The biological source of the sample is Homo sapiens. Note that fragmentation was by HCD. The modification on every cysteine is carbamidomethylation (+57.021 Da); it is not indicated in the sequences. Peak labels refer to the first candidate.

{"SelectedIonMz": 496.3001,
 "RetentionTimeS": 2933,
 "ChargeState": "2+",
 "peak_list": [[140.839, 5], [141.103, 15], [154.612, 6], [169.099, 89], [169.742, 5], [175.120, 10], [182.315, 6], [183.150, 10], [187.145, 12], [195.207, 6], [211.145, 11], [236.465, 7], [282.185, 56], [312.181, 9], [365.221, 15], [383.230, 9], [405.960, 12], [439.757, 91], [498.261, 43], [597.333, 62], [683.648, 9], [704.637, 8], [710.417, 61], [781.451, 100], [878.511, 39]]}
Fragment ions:
- y1, 175.12
- y2, 312.18
- y3, 498.26
- y4, 597.33
- y5, 710.42
- y6, 781.45
- y7, 878.51
- y7(2+), 439.76
- b2, 211.15
- b3, 282.19
- a2, 183.15
- internal PA-CO, 141.10
- internal PA, 169.10
Candidate sequences: {"LPALVWHR": 0.99}
Elemental formula: C48H74N14O9 | Monoisotopic mass: 990.5763 Da | Error: +9.4 ppm